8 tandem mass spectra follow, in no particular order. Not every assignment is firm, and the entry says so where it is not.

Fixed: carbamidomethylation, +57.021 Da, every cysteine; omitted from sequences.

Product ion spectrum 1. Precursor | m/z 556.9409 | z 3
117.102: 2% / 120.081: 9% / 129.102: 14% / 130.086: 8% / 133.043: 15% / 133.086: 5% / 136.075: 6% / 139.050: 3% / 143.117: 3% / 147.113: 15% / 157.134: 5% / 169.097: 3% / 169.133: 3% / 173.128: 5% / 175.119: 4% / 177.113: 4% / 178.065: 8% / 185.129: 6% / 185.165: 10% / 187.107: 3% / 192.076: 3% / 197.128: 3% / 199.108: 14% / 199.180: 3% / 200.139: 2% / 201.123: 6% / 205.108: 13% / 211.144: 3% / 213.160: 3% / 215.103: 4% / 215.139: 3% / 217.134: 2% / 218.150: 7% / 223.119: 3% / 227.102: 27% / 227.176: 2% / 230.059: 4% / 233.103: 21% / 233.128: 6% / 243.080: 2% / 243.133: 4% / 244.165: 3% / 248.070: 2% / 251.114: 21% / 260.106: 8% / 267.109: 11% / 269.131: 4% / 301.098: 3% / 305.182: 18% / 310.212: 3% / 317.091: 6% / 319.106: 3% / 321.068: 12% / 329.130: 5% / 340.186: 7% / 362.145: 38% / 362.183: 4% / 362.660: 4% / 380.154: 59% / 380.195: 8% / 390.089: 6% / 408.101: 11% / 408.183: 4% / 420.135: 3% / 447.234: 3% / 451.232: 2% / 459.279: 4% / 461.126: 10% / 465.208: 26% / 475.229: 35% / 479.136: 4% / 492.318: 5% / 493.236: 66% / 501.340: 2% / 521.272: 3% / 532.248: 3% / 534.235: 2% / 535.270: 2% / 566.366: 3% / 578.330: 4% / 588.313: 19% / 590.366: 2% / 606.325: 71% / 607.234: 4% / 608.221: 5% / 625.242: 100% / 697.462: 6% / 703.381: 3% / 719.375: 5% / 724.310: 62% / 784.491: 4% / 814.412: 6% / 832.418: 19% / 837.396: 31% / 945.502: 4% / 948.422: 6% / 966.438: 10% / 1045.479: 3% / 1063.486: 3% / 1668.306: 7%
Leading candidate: (ac)-AHEILPELVCCSAK (85%)
Modifications: acetylation on the N-terminus | Elemental formula: C71H117N19O23S2 | Intensity explained: 82% | Bond coverage: 12 of 13 | Order taken from the database: A1-H2
Fragment annotation: {"y5": 625.242, "b5": 606.325, "b4": 493.236, "y6": 724.310, "b3": 380.154, "b3-18": 362.145, "b4-18": 475.229, "y7": 837.396, "internal PE": 227.102, "y4": 465.208, "b2": 251.114, "b2-18": 233.103, "b7": 832.418, "b5-18": 588.313, "y3": 305.182, "Imm-C(cam)": 133.043, "y1": 147.113, "internal PE-28": 199.108, "y1-18": 129.102, "internal CC": 321.068, "internal HE": 267.109, "internal CCS": 408.101, "internal LV-28": 185.165, "y8": 966.438, "internal VC": 260.106, "internal HEI": 380.195, "y1-17": 130.086, "internal LPE": 340.186, "y2": 218.150, "y8-18": 948.422, "y2-17": 201.123, "internal CCS-18": 390.089, "b7-18": 814.412, "y5-17": 608.221, "a5": 578.330, "internal HEI-18": 362.183, "internal CCSA": 479.136, "internal CS-18": 230.059, "y5-18": 607.234, "b8": 945.502, "y6^2": 362.660, "internal EI": 243.133, "y9-18": 1045.479, "internal IL-28": 199.180, "a2": 223.119, "internal CSA-18": 301.098, "b6": 703.381, "internal EI-28": 215.139, "internal CSA": 319.106, "internal VCC": 420.135, "y9^2": 532.248, "internal LP": 211.144, "internal LV": 213.160, "y9": 1063.486, "y2-18": 200.139, "internal IL": 227.176, "internal CS": 248.070}

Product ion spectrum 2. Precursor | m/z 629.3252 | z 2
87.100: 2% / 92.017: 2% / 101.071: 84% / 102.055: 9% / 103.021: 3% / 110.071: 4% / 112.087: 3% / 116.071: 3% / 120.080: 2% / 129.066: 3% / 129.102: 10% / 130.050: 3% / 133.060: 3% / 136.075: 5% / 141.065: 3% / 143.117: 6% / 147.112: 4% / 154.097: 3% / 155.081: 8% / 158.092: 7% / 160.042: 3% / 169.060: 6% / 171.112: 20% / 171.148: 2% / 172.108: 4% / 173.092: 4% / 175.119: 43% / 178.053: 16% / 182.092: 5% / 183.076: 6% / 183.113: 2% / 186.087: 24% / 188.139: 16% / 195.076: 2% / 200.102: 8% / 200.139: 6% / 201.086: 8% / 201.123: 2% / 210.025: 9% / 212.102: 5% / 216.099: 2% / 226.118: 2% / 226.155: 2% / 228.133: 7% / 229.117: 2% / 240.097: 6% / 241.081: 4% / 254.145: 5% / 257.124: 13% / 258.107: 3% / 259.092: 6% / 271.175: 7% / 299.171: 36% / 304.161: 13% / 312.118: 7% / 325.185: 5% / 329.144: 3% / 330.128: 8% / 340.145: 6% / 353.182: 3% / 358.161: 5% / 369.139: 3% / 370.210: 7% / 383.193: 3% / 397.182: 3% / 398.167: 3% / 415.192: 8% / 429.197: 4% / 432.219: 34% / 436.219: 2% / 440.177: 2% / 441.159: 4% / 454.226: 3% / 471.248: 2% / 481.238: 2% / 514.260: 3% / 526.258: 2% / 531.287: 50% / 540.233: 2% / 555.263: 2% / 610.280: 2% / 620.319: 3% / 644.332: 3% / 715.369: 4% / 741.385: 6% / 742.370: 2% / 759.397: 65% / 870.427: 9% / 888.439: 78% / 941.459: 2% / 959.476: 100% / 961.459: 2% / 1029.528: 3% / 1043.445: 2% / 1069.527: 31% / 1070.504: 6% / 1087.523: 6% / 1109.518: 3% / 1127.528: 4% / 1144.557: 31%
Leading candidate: LGQAEEVVQER (99%)
Modifications: none | Elemental formula: C52H88N16O20 | Intensity explained: 80% | Bond coverage: 9 of 10 | Cleavage: one end was not made by the enzyme | Order taken from the database: E6-V7
Fragment annotation: {"y8": 959.476, "Imm-Q": 101.071, "y7": 888.439, "y6": 759.397, "y4": 531.287, "y1": 175.119, "b3": 299.171, "y3": 432.219, "y10": 1144.557, "y9-18": 1069.527, "internal GQ": 186.087, "b2": 171.112, "y2": 304.161, "internal GQA": 257.124, "y7-18": 870.427, "Imm-E": 102.055, "internal AE": 201.086, "y3-17": 415.192, "internal QA": 200.102, "internal AEE": 330.128, "b4": 370.210, "a3": 271.175, "internal VQ": 228.133, "y1-17": 158.092, "internal AEE-18": 312.118, "a2": 143.117, "internal AE-18": 183.076, "internal VQ-28": 200.139, "y9-17": 1070.504, "internal EE": 259.092, "y6-18": 741.385, "internal QE-18": 240.097, "internal EEV": 358.161, "internal EE-18": 241.081, "internal QA-28": 172.108, "y10-17": 1127.528, "internal AEEV": 429.197, "internal AE-28": 173.092, "y4-17": 514.260, "b4-17": 353.182, "precursor-18^2": 620.319, "internal QE": 258.107, "internal QAE": 329.144, "Imm-R-17": 112.087, "y8-18": 941.459, "internal EV-28": 201.123, "y6-17": 742.370, "internal EV": 229.117, "b5-18": 481.238, "b6-18": 610.280}

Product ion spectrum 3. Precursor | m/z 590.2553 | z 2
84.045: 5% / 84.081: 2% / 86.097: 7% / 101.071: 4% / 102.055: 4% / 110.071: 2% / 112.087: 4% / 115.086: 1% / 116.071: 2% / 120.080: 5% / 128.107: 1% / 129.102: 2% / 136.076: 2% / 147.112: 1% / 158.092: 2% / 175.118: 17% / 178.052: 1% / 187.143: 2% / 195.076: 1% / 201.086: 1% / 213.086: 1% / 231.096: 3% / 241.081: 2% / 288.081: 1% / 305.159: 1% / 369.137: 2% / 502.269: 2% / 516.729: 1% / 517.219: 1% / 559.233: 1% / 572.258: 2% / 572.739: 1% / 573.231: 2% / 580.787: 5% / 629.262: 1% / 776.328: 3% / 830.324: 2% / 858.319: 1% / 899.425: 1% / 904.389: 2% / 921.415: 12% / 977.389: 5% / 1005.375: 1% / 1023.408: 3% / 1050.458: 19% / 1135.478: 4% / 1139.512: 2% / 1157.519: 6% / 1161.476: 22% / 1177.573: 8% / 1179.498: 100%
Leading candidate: EEQFNSTFR plus a sodium ion in place of a proton (+21.982 Da), site not determined (90%)
Fragment annotation: {"precursor": 1179.498, "y8": 1050.458, "y1": 175.118, "a8": 977.389, "Imm-F": 120.080, "Imm-E-18": 84.045, "Imm-R-17": 112.087, "Imm-Q": 101.071, "a1": 102.055, "y1-17": 158.092, "a7": 830.324, "y8-17^2": 517.219, "y7": 899.425, "b8": 1005.375, "y8-18^2": 516.729, "y2-17": 305.159, "b7": 858.319}

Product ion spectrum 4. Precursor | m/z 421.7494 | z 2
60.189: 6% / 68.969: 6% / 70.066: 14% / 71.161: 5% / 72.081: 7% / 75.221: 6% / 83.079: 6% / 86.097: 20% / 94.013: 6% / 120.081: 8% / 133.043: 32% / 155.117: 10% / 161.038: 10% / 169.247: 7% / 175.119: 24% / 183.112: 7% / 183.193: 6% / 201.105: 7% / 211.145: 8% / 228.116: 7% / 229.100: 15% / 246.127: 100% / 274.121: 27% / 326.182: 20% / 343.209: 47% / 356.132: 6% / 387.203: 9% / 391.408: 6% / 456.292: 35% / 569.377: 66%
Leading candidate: CLILPAR (90%)
Modifications: only the fixed ones | Elemental formula: C37H67N11O9S | Intensity explained: 75% | Bond coverage: 4 of 6 | Order taken from the database: C1-L2, P5-A6
Fragment annotation: {"a2": 246.127, "y5": 569.377, "y3": 343.209, "y4": 456.292, "a1": 133.043, "b2": 274.121, "y1": 175.119, "y3-17": 326.182, "Imm-L/I": 86.097, "Imm-P": 70.066, "b3": 387.203, "internal LP": 211.145}

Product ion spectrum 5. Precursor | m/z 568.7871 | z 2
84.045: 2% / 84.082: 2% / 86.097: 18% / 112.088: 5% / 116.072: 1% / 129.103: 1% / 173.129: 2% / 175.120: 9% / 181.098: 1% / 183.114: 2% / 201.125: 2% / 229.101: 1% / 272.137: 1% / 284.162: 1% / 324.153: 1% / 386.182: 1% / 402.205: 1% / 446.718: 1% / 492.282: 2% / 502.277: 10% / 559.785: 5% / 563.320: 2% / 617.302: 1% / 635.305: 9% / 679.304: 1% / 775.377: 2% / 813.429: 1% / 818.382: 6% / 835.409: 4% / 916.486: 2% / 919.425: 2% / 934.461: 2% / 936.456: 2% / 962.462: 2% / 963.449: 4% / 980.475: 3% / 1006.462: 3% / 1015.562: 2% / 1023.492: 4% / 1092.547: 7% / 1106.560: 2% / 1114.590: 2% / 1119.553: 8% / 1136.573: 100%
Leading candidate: unidentified

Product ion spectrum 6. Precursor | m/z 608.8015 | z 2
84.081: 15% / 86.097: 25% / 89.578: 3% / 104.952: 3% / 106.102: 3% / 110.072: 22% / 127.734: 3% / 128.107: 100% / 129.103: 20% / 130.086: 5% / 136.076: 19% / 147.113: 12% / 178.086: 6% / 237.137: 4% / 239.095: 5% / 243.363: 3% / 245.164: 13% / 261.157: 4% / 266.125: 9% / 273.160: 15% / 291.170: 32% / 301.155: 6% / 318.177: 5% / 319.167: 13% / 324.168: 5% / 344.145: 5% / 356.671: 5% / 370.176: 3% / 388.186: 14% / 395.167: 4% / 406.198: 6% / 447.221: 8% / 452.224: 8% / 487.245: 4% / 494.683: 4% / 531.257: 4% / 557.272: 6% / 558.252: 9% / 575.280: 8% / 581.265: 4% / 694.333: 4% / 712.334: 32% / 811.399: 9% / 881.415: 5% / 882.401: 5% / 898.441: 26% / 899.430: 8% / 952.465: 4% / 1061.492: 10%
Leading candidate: (ac)-LYSVHQEGNK (85%)
Modifications: acetylation on the N-terminus | Elemental formula: C53H81N15O18 | Intensity explained: 86% | Bond coverage: 9 of 9 | Order taken from the database: none
Fragment annotation: {"a1": 128.107, "y6": 712.334, "a2": 291.170, "y8": 898.441, "Imm-L/I": 86.097, "Imm-H": 110.072, "y1-18": 129.103, "Imm-Y": 136.076, "Imm-K-17": 84.081, "b3-18": 388.186, "b2": 319.167, "y1": 147.113, "y9": 1061.492, "y5-17": 558.252, "internal HQ": 266.125, "y7": 811.399, "internal SVHQ": 452.224, "b7": 899.430, "y5": 575.280, "y4": 447.221, "y5-18": 557.272, "b2-18": 301.155, "b3": 406.198, "y1-17": 130.086, "internal SVH": 324.168, "b7-17": 882.401, "y6^2": 356.671, "b7-18": 881.415, "y3": 318.177, "y6-18": 694.333, "y2": 261.157, "y9^2": 531.257, "internal HQE": 395.167, "internal VH": 237.137}

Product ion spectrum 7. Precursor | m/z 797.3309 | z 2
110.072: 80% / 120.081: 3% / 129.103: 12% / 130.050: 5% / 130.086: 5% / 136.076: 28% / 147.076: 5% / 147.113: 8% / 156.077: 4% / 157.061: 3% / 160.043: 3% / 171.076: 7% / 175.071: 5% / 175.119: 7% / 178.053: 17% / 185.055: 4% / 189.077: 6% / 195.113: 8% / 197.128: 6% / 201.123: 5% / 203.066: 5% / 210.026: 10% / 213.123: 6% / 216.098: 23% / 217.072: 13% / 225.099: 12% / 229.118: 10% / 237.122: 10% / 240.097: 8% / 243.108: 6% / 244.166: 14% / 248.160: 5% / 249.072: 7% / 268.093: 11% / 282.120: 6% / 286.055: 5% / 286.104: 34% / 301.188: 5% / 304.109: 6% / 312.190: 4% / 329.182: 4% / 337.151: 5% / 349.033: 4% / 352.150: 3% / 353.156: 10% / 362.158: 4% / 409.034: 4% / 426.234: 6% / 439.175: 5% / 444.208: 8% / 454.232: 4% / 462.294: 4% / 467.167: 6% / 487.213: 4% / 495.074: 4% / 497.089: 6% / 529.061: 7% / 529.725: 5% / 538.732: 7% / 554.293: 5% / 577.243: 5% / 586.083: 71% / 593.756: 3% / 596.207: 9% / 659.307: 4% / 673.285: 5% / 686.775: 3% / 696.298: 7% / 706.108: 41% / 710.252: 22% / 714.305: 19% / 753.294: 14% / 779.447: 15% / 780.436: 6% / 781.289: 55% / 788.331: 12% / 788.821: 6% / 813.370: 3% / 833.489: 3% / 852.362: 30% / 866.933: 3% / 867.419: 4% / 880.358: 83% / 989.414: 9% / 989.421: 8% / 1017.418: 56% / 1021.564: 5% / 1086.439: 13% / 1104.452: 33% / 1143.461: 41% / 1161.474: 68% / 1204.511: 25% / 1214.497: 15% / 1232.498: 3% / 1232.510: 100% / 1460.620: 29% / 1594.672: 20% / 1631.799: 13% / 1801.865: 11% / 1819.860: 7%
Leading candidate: HGSYENAVHSGALDD with a sodium ion in place of a proton (+21.982 Da) (unlocalised) (90%)
Fragment annotation: {"b12": 1232.510, "b8": 880.358, "Imm-H": 110.072, "b11": 1161.474, "b9": 1017.418, "b7": 781.289, "b11-18": 1143.461, "b10": 1104.452, "a8": 852.362, "b14": 1460.620, "Imm-Y": 136.076, "a12": 1204.511, "internal SGA": 216.098, "b6": 710.252, "y7": 714.305, "b12-18": 1214.497, "a7": 753.294, "b10-18": 1086.439, "precursor-18^2": 788.331, "internal HS": 225.099, "internal HSGA": 353.156, "internal LD": 229.118, "b5": 596.207, "a9": 989.421, "y7-18": 696.298, "y2": 249.072, "precursor-17^2": 788.821, "b3": 282.120, "y6": 577.243, "internal LD-28": 201.123, "internal SGAL": 329.182, "y3": 362.158, "y8": 813.370}

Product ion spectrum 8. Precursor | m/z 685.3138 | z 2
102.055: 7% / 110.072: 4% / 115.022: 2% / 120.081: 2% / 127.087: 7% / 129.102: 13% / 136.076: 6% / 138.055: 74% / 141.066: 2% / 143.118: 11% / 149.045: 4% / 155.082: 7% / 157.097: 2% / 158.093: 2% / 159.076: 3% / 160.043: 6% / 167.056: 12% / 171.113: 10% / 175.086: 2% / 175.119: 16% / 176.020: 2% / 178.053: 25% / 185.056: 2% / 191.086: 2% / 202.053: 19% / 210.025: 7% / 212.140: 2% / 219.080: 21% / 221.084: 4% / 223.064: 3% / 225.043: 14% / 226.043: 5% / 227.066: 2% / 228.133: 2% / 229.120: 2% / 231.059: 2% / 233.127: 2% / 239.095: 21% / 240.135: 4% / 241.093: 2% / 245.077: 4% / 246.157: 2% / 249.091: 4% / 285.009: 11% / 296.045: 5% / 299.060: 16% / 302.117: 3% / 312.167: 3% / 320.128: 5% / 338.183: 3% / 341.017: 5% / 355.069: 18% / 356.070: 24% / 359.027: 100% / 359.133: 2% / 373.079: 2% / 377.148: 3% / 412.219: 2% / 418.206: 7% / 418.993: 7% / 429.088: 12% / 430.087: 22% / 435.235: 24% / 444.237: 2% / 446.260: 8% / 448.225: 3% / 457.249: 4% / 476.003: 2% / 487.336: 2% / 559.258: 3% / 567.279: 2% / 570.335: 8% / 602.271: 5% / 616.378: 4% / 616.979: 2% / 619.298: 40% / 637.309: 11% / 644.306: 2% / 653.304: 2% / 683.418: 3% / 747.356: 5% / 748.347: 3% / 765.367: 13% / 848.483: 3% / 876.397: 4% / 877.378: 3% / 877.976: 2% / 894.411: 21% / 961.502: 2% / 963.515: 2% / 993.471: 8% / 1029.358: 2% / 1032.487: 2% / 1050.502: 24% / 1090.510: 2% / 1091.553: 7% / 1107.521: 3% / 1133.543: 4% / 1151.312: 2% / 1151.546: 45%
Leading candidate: AM(ox)TGVEQW(ox)PYR (75%)
Fragment annotation: {"y9": 1151.546, "y4-18": 619.298, "y3": 435.235, "y8": 1050.502, "y6": 894.411, "b2": 219.080, "y1": 175.119, "y5": 765.367, "y4": 637.309, "y7": 993.471, "b2-64": 155.082, "y3-17": 418.206, "Imm-E": 102.055, "Imm-Y": 136.076, "b3": 320.128, "y6-18": 876.397, "y9-18": 1133.543, "y2": 338.183, "b3-18": 302.117, "b4": 377.148, "y5-17": 748.347, "y6-17": 877.378, "y8-18": 1032.487, "b5-64": 412.219, "a2": 191.086, "y1-17": 158.093}

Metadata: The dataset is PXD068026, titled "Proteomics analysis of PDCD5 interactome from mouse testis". Sample: Mus musculus. The study identifies proteins that interact with PDCD5 in mouse testis. PDCD5 was immunoprecipitated from wild type mouse testis and the co-purified proteins were identified by LC-MS/MS. PDCD5 immunoprecipitation from testis; SDS-PAGE, in-gel reduction, alkylation and trypsin digestion; C18 StageTip cleanup; nano-LC on 25 cm C18 column, 30 min gradient; Q Exactive Plus, HCD, data-dependent acquisition. enzyme=trypsin. Measurements were performed with Q Exactive Plus as the instrument. Processing: isotope clusters collapsed and converted to charge 1; other peaks left as measured.